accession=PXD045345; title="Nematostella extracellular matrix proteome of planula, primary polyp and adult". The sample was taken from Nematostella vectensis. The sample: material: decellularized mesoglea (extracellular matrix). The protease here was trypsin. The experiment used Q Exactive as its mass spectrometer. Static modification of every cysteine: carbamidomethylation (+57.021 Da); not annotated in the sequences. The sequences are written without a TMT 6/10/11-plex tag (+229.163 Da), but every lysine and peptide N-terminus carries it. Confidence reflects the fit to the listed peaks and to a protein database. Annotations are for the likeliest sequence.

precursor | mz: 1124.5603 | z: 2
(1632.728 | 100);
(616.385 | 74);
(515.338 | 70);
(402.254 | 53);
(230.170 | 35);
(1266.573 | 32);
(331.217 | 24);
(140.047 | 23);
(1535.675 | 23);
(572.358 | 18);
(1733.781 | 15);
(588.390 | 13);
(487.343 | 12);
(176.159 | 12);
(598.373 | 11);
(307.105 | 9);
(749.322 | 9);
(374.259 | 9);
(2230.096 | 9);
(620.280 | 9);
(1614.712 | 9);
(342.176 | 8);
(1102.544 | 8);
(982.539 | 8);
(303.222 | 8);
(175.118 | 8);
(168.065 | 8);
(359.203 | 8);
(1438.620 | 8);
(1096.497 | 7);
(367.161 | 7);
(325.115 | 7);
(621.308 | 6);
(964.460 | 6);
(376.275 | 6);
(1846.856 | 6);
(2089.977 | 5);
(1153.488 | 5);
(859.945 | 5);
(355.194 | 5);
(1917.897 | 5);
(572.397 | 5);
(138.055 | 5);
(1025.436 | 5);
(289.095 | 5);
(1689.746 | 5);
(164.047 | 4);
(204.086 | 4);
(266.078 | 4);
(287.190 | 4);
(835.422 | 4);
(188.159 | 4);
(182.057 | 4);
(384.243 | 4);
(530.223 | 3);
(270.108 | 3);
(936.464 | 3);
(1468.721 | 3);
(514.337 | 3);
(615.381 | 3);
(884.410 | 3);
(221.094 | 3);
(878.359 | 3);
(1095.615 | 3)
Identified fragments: 175.118 (y1 +R), 359.203 (y3 +PS), 620.280 (y5 +CT), 749.322 (y6 +E), 878.359 (y7 +E), 1025.436 (y8 +F), 1153.488 (y9 +Q), 1266.573 (y10 +I), 1438.620 (y12 +GD), 1535.675 (y13 +P), 1632.728 (y14 +P), 1733.781 (y15 +T), 1846.856 (y16 +L), 1917.897 (y17 +A), 331.217 (b1 +T), 402.254 (b2 +A), 515.338 (b3 +L), 616.385 (b4 +T), 982.539 (b8), 1095.615 (b9 +I), 342.176 (y3-NH3), 1614.712 (y14-H2O), 384.243 (b2-H2O), 598.373 (b4-H2O), 303.222 (a1), 374.259 (a2), 487.343 (a3), 588.390 (a4), 270.108 (internal-PGD), 367.161 (internal-PPGD), 230.170 (whole tag)
ID: TALTPPGDIQFEECTPSR
Chance of being right: 99%
Mass error: +0.7 ppm
Matched intensity: 74%
Protein: Uncharacterized protein (NEMVEDRAFT_v1g241700, A7RZ48)
Residues: 272-289
Observed mass: 2247.106 Da
Order not fixed by the main ion series: G7-D8, C14-T15, P16-S17